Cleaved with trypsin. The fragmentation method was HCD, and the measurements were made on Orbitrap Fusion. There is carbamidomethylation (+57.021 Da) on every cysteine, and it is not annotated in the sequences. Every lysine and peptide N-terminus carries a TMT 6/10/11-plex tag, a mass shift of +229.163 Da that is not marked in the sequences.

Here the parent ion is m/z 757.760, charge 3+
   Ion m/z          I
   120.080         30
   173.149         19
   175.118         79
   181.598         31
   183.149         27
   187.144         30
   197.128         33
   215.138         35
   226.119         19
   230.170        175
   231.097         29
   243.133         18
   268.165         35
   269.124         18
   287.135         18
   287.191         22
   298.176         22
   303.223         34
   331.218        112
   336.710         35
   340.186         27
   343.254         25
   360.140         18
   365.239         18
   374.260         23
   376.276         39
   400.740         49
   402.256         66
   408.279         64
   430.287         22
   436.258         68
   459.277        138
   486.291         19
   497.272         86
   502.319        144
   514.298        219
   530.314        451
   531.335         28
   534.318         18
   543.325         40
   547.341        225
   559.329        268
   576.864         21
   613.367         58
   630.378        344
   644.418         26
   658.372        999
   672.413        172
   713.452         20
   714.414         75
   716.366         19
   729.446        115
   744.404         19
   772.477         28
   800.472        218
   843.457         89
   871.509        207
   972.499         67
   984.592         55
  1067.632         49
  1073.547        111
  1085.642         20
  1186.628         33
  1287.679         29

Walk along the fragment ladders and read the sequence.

A precursor at m/z 757.760 with charge 3+ means a neutral mass of 2270.258 Da.

Starting from water plus a proton (19.018), the y series reads from the C-terminus:
y1 175.118: +156.100 = R
y? 514.298: +339.180 = a gap that this step does not resolve
y? 613.367: +99.069 = V
y? 714.414: +101.047 = T
y? 843.457: +129.043 = E
y? 972.499: +129.042 = E
y? 1073.547: +101.048 = T
y? 1186.628: +113.081 = L/I
y? 1287.679: +101.051 = T
The whole peptide (MH+) lies 983.59 above the last y ion, matching a gap that this step does not resolve

Beginning at a proton (1.007), read the b ions from the N-terminus:
b1 343.254: +342.247 = L/I with the terminal +229.16
b2 430.287: +87.033 = S
b3 559.329: +129.042 = E
b4 672.413: +113.084 = L/I
b5 800.472: +128.059 = Q
b6 871.509: +71.037 = A
b7 984.592: +113.083 = L/I
b8 1085.642: +101.050 = T

So far the sequence reads LSELQALTLTEETV{339.180}R, with masses in place of the unread parts. L stands for leucine or isoleucine, which have the same mass.

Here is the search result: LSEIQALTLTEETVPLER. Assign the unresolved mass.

339.180 = PLE (calculated 339.179)
The peptide's calculated mass is 2270.257 Da.

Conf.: 99%
Fragment assignments:
175.118 → y1
230.170 → tag ion
287.135 → y2-NH3
298.176 → internal TVP
340.186 → internal PLE
343.254 → b1
360.140 → internal TEE
430.287 → b2
497.272 → y4-NH3
514.298 → y4
531.335 → a3
559.329 → b3
613.367 → y5
644.418 → a4
672.413 → b4
714.414 → y6
772.477 → a5
800.472 → b5
843.457 → y7
871.509 → b6
972.499 → y8
984.592 → b7
1067.632 → b8-H2O
1073.547 → y9
1085.642 → b8
1186.628 → y10
1287.679 → y11